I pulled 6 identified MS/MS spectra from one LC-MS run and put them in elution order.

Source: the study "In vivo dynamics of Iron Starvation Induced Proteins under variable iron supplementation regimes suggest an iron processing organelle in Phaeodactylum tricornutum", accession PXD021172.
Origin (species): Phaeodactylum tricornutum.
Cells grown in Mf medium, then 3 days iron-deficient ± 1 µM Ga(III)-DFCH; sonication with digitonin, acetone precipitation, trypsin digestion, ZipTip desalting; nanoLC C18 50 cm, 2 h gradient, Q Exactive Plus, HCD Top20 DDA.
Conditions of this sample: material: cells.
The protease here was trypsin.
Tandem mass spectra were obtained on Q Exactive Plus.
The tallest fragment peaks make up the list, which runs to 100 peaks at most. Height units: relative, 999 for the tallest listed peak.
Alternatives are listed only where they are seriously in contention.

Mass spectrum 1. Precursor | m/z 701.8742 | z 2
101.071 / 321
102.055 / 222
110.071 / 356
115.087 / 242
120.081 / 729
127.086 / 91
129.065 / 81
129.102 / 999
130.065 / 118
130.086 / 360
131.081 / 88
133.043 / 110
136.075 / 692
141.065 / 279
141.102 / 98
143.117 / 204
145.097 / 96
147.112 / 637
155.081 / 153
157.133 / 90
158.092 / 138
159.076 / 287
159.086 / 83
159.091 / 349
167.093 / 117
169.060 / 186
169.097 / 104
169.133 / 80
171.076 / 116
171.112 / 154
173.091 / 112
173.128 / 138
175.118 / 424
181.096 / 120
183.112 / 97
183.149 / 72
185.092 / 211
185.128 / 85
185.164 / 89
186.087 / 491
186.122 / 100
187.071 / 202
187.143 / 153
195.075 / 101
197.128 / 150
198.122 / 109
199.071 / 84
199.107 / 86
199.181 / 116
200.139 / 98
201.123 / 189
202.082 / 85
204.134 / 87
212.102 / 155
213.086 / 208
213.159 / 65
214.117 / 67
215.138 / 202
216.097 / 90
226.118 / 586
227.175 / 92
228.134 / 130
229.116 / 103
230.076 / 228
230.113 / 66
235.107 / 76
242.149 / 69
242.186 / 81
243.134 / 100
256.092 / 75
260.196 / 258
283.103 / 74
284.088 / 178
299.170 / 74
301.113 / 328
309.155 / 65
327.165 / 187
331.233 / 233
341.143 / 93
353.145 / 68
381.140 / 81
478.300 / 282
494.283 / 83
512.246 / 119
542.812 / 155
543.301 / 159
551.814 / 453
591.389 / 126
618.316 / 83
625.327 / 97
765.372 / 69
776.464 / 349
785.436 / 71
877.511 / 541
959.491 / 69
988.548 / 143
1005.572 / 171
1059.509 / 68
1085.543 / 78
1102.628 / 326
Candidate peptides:
1. ANDPQTGQIFALK - 90%
Modifications: none | Elemental formula: C62H99N17O20 | Bond coverage: 10 of 12 | Order not shown by the fragments: A1-N2, G7-Q8
Assignments: y1 +K at 147.112 | y2 +L at 260.196 | y3 +A at 331.233 | y4 +F at 478.300 | y5 +I at 591.389 | y7 +GQ at 776.464 | y8 +T at 877.511 | y9 +Q at 1005.572 | y10 +P at 1102.628 | y10²⁺ at 551.814 | b2 +AN at 186.087 | b3 +D at 301.113 | y1-H2O at 129.102 | y1-NH3 at 130.086 | y2-H2O at 242.186 | y9-NH3 at 988.548 | y9-H2O²⁺ at 494.283 | y10-H2O²⁺ at 542.812 | y10-NH3²⁺ at 543.301 | b2-NH3 at 169.060 | b3-H2O at 283.103 | b3-NH3 at 284.088 | b4-NH3 at 381.140 | a2 at 158.092 | int(GQI) at 299.170 | int(PQT-H2O) at 309.155 | int(PQT) at 327.165 | int(DPQ) at 341.143 | int(PQTGQ) at 512.246 | int(PQTGQI) at 625.327 | Imm-Q at 101.071 | Imm-F at 120.081

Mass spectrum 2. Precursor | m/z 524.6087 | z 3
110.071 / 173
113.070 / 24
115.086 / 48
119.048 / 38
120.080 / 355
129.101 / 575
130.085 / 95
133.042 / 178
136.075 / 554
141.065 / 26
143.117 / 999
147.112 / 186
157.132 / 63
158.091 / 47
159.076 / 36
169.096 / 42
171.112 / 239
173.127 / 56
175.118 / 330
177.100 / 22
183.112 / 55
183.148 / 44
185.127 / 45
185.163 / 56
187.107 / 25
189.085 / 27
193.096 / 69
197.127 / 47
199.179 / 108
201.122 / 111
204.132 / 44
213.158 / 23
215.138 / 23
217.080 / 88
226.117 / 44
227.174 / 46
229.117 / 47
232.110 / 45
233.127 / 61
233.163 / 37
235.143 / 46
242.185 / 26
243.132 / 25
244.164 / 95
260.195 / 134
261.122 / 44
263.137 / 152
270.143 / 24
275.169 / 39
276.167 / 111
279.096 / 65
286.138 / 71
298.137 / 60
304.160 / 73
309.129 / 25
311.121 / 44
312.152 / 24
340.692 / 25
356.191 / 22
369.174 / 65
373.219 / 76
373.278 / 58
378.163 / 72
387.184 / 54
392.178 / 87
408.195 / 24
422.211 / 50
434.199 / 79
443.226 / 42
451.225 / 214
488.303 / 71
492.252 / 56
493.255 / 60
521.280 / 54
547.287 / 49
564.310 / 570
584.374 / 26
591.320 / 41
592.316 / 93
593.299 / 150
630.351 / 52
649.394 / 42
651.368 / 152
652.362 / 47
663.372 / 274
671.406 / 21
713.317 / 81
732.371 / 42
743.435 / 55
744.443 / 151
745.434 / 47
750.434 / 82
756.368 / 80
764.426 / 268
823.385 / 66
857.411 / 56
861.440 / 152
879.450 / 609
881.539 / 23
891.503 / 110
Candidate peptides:
1. LIEPYVTYGYPTR - 90%
Modifications: none | Elemental formula: C75H110N16O21 | Bond coverage: 7 of 12 | Order not shown by the fragments: E3-V6, G9-Y10
Assignments: y1 +R at 175.118 | y2 +T at 276.167 | y3 +P at 373.219 | y5 +GY at 593.299 | y6 +Y at 756.368 | y7 +T at 857.411 | b2 +LI at 227.174 | y1-NH3 at 158.091 | y3-NH3 at 356.191 | a2 at 199.179 | Imm-Y at 136.075
Probable co-eluting peptide: GIDTVLFER/2 at m/z 525.29, with b2 at 171.112 | b3 at 286.138 | y2 at 304.160 | b4 at 387.184 | y3 at 451.225 | y4 at 564.310 | y6 at 764.426 | y7 at 879.450

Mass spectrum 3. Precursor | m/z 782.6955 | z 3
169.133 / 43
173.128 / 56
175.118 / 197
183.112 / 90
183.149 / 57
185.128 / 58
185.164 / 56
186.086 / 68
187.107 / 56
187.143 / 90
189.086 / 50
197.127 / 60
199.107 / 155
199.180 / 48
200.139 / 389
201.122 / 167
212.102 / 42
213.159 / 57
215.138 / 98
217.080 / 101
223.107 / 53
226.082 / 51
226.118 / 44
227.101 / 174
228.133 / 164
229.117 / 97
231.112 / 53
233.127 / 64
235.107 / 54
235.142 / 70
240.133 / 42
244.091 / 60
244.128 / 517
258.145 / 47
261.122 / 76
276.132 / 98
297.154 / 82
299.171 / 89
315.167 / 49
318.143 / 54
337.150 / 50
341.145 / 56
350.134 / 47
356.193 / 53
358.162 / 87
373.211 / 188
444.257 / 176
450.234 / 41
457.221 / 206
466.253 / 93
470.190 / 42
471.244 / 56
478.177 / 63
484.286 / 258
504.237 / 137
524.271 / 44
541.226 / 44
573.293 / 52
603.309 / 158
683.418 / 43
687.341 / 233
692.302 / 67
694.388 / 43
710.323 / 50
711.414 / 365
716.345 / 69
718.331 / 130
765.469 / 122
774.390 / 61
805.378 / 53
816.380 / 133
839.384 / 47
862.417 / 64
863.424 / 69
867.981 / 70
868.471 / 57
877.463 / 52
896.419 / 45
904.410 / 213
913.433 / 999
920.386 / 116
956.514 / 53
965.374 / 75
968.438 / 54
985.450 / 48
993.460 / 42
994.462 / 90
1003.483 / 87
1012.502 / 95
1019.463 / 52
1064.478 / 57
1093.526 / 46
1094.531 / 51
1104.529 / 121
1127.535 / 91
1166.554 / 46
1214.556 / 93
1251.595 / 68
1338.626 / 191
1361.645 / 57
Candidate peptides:
1. LTC(+57.02)SFTFQFSDVPENEAPTR - 99%
Modifications: carbamidomethylation on C3 | Elemental formula: C103H152N26O35S | Bond coverage: 12 of 19 | Order not shown by the fragments: L1-T2, C3-T6, F7-Q8, A17-T19
Assignments: y1 +R at 175.118 | y4 +APT at 444.257 | y5 +E at 573.293 | y6 +N at 687.341 | y7 +E at 816.380 | y8 +P at 913.433 | y8²⁺ at 457.221 | y9 +V at 1012.502 | y10 +D at 1127.535 | y11 +S at 1214.556 | y12 +F at 1361.645 | b2 +LT at 215.138 | b6 at 710.323 | b8 +FQ at 985.450 | y3-NH3 at 356.193 | y8-NH3 at 896.419 | b2-H2O at 197.127 | b6-H2O at 692.302 | b7-H2O at 839.384 | a2 at 187.143 | int(PEN) at 341.145 | int(FSD) at 350.134 | int(PENE) at 470.190 | int(PENEA) at 541.226
Probable co-eluting peptide: NISFTVWDVGGQDK/2 at m/z 783.38, with b2 at 228.133 | b3 at 315.167 | y5 at 504.237 | y6 at 603.309 | y7 at 718.331 | y8 at 904.410 | y9 at 1003.483 | y10 at 1104.529 | y11 at 1251.595 | y12 at 1338.626

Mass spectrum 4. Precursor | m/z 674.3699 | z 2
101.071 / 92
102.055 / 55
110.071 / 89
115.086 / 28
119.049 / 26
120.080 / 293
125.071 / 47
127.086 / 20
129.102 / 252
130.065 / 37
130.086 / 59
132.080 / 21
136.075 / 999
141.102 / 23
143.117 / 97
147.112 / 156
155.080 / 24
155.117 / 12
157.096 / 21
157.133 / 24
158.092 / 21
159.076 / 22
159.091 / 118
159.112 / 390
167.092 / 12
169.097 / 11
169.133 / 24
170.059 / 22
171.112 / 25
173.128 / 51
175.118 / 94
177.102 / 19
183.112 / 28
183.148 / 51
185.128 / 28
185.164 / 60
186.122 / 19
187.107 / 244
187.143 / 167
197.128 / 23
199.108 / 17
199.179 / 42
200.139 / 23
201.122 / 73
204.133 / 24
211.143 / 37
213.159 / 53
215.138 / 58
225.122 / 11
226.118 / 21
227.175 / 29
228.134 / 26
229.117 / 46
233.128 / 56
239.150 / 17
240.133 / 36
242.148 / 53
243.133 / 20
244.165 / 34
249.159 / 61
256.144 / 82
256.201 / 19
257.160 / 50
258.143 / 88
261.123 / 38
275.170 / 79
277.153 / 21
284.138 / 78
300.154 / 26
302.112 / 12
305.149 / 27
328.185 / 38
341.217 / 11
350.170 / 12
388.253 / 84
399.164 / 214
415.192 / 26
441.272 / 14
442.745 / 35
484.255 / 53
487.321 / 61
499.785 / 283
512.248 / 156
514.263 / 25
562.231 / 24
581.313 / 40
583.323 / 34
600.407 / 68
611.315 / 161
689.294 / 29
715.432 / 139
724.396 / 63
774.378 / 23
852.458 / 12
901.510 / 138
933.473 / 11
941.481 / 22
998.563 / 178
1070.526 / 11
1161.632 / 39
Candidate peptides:
1. SVYPWDIVIQK - 99%
Modifications: none | Elemental formula: C65H98N14O17 | Bond coverage: 9 of 10 | Order not shown by the fragments: S1-V2
Assignments: y1 +K at 147.112 | y2 +Q at 275.170 | y3 +I at 388.253 | y4 +V at 487.321 | y5 +I at 600.407 | y6 +D at 715.432 | y7 +W at 901.510 | y8 +P at 998.563 | y8²⁺ at 499.785 | y9 +Y at 1161.632 | y9²⁺ at 581.313 | b2 +SV at 187.107 | b3 +Y at 350.170 | y1-H2O at 129.102 | y1-NH3 at 130.086 | y2-H2O at 257.160 | y2-NH3 at 258.143 | y7-NH3²⁺ at 442.745 | b2-H2O at 169.097 | a2 at 159.112 | int(IV-CO) at 185.164 | int(DI-CO) at 201.122 | int(IV) at 213.159 | int(DI) at 229.117 | int(YP-CO) at 233.128 | int(IQ) at 242.148 | int(PW-CO) at 256.144 | int(YP) at 261.123 | int(PW) at 284.138 | int(WD) at 302.112 | int(DIV) at 328.185 | int(VIQ) at 341.217 | int(PWD) at 399.164 | int(DIVI) at 441.272 | int(PWDI) at 512.248 | int(WDIV) at 514.263 | int(YPWD) at 562.231 | int(PWDIV) at 611.315 | int(PWDIVI) at 724.396 | Imm-Q at 101.071 | Imm-Y at 136.075 | Imm-W at 159.091

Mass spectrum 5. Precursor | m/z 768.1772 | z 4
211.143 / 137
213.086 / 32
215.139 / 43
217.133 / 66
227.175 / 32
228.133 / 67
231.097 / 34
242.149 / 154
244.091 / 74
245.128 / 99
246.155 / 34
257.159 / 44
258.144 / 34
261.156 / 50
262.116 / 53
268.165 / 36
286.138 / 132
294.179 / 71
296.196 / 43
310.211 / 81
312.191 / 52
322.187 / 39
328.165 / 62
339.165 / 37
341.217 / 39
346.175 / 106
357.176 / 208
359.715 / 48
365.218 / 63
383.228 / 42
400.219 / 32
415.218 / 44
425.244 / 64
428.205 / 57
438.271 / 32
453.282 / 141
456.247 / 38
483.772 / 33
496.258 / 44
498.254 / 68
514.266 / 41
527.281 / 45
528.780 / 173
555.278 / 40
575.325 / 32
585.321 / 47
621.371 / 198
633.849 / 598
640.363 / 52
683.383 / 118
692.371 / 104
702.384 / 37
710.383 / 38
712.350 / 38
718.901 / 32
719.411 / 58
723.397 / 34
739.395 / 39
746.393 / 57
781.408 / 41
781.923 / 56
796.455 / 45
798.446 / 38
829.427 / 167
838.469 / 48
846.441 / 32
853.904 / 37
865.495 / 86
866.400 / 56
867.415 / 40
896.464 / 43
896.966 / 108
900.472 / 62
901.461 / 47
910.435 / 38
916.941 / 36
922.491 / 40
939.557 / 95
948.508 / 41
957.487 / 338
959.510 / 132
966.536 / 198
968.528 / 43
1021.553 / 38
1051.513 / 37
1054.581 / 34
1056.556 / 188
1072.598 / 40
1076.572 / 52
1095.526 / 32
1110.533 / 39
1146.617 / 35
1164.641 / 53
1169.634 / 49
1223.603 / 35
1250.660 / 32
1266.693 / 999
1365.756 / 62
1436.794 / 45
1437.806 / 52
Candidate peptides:
1. AGKPVPAPFTPTLADGLAVPIVGAHAFEVAR - 99%
Modifications: none | Elemental formula: C143H225N37O38 | Bond coverage: 17 of 30 | Order not shown by the fragments: A1-K3, P4-V5, P6-A7, P11-T12, L13-L17, A26-V29, A30-R31
Assignments: y2 +AR at 246.155 | y6 at 692.371 | y7 +H at 829.427 | y7²⁺ at 415.218 | y8 +A at 900.472 | y9 +G at 957.487 | y10 +V at 1056.556 | y10²⁺ at 528.780 | y11 +I at 1169.634 | y11²⁺ at 585.321 | y12 +P at 1266.693 | y12²⁺ at 633.849 | y13 +V at 1365.756 | y13²⁺ at 683.383 | y14 +A at 1436.794 | y14²⁺ at 718.901 | b3 +AGK at 257.159 | b5 +PV at 453.282 | b7 +PA at 621.371 | b8²⁺ +P at 359.715 | b9 +F at 865.495 | b10 +T at 966.536 | b10²⁺ at 483.772 | b12 +PT at 1164.641 | y14-NH3²⁺ at 710.383 | b12-H2O at 1146.617 | b15-H2O²⁺ at 723.397 | int(PI) at 211.143 | int(TL) at 215.139 | int(PF-CO) at 217.133 | int(VGA) at 228.133 | int(GLA) at 242.149 | int(ADG) at 244.091 | int(PF) at 245.128 | int(VPA) at 268.165 | int(DGL) at 286.138 | int(PVP) at 294.179 | int(VPI) at 310.211 | int(PTL) at 312.191 | int(PFT-H2O) at 328.165 | int(GLAV) at 341.217 | int(PFT) at 346.175 | int(LADG) at 357.176 | int(PVPA) at 365.218 | int(PTLA) at 383.228 | int(PIVGA) at 438.271 | int(PTLAD) at 498.254 | int(PAPFT) at 514.266 | int(PTLADG) at 555.278 | int(PIVGAH) at 575.325 | y14 isotope at 1437.806

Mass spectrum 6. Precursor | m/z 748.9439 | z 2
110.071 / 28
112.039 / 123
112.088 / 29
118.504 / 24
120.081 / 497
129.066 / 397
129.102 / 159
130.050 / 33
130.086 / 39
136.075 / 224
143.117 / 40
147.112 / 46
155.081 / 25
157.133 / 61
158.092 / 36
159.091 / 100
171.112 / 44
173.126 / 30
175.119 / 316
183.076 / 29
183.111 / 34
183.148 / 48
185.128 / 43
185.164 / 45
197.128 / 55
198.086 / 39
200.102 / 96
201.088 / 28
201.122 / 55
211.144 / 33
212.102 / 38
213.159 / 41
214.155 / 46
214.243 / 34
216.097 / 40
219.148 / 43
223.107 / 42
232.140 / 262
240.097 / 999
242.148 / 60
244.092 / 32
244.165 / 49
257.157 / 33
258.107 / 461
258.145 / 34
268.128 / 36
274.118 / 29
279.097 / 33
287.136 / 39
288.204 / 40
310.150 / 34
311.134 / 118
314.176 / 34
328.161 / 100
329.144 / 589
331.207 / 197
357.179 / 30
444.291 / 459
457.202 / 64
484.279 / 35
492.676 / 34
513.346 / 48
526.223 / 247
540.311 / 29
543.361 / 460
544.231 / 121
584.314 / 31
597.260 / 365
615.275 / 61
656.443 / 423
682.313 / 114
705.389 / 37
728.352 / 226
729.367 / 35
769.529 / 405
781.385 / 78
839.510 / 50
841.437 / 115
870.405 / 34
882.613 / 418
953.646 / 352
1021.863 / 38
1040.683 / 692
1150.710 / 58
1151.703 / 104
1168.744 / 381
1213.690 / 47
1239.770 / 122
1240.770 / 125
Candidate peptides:
1. (+42.01)-SQAQSALLLVIVGR - 99%
Modifications: acetylation on the N-terminus | Elemental formula: C66H117N19O20 | Bond coverage: 13 of 13 | Order not shown by the fragments: none
Assignments: y1 +R at 175.119 | y2 +G at 232.140 | y3 +V at 331.207 | y4 +I at 444.291 | y5 +V at 543.361 | y6 +L at 656.443 | y7 +L at 769.529 | y8 +L at 882.613 | y9 +A at 953.646 | y10 +S at 1040.683 | y11 +Q at 1168.744 | y12 +A at 1239.770 | b1 +(+42.01)-S at 130.050 | b2 +Q at 258.107 | b3 +A at 329.144 | b4 +Q at 457.202 | b5 +S at 544.231 | b6 +A at 615.275 | b7 +L at 728.352 | b8 +L at 841.437 | y1-NH3 at 158.092 | y3-NH3 at 314.176 | y11-H2O at 1150.710 | y11-NH3 at 1151.703 | b2-H2O at 240.097 | b3-H2O at 311.134 | b5-H2O at 526.223 | b6-H2O at 597.260 | int(AL-CO) at 157.133 | int(AL) at 185.128 | int(LV-CO) at 185.164 | int(QS-H2O) at 198.086 | int(QA) at 200.102 | int(LV) at 213.159 | int(QS) at 216.097 | int(AQS) at 287.136 | int(QAQ) at 328.161 | Imm-R-NH3 at 112.088 | y12 isotope at 1240.770